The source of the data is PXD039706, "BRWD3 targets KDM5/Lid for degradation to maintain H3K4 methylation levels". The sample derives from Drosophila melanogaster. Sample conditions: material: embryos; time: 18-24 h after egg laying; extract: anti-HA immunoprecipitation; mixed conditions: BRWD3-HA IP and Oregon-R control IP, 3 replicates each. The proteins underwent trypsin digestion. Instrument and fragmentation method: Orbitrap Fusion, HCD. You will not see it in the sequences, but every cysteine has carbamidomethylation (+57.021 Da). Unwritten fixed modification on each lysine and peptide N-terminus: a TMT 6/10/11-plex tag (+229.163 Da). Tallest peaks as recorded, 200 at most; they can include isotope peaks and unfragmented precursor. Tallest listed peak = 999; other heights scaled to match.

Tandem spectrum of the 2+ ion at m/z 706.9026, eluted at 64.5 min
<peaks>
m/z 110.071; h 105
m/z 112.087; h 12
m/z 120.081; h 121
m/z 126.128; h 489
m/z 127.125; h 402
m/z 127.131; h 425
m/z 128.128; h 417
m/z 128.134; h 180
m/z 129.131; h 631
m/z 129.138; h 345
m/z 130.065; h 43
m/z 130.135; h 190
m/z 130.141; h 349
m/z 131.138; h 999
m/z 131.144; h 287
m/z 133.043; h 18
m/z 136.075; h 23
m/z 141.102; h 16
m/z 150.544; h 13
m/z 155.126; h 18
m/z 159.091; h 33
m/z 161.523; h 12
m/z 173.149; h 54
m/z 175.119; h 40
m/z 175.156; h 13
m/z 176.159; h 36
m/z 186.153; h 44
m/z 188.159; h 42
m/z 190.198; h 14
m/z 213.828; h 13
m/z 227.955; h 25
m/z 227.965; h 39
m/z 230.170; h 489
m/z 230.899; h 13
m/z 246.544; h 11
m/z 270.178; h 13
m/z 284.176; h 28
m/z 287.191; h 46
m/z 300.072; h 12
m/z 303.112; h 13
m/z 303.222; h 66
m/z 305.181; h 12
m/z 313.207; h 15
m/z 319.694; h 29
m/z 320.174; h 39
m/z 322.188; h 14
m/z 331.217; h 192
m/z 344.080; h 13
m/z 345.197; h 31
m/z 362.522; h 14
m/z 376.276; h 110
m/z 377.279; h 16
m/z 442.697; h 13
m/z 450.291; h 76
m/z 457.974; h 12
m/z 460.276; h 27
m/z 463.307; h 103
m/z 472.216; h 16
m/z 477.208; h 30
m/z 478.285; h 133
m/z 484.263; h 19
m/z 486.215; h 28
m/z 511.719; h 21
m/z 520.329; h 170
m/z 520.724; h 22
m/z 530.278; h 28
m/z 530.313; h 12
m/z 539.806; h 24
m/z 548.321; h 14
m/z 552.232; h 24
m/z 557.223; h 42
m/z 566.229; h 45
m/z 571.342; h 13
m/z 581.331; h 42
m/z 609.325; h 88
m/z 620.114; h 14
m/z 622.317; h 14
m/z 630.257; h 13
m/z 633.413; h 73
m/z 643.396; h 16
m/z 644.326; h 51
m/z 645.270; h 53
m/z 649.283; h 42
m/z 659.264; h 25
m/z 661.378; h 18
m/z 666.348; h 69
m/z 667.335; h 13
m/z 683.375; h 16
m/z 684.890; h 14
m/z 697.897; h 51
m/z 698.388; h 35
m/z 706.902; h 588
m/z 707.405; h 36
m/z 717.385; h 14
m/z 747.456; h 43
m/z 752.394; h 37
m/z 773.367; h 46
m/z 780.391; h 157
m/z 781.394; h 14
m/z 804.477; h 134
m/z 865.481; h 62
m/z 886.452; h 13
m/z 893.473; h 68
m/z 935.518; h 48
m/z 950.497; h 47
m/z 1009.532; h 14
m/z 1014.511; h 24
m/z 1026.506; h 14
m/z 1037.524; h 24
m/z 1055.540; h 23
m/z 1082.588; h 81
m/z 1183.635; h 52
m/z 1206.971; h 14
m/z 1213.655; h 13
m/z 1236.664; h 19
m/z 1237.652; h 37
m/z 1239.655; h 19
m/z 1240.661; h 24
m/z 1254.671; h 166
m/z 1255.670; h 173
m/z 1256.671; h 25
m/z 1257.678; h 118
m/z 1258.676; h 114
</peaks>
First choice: TFMGNLGSK [0.99]
Formula: C57[13C]8H107N13[15N]2O17S; Theoretical neutral mass: 1411.7899 Da; Matched intensity: 76%; Backbone bonds with an ion: 8 of 8; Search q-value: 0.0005; Source protein: Apolipophorins (apolpp, Q9V496); Residues: 2020-2028; Species: Drosophila melanogaster; Precursor neutral mass: 1411.791 Da; Order taken from the database: none
Marked peaks: imm. F = 120.081 | reporter = 126.128 | reporter = 127.125 | reporter = 127.131 | reporter = 128.128 | reporter = 128.134 | reporter = 129.131 | reporter = 129.138 | reporter = 130.135 | reporter = 130.141 | reporter = 131.138 | reporter = 131.144 | tag ion = 230.170 | internal MGN = 303.112 | a1 = 303.222 | b1 = 331.217 | y1 = 376.276 | y1+i = 377.279 | a2 = 450.291 | b2-H2O = 460.276 | y2 = 463.307 | b2 = 478.285 | y3 = 520.329 | a3 = 581.331 | b3 = 609.325 | y4 = 633.413 | b4 = 666.348 | parent-H2O²⁺ = 697.897 | parent-NH3²⁺ = 698.388 | parent²⁺ = 706.902 | parent²⁺+i = 707.405 | y5 = 747.456 | a5 = 752.394 | b5 = 780.391 | b5+i = 781.394 | y6 = 804.477 | a6 = 865.481 | b6 = 893.473 | y7 = 935.518 | b7 = 950.497 | a8 = 1009.532 | b8 = 1037.524 | y8 = 1082.588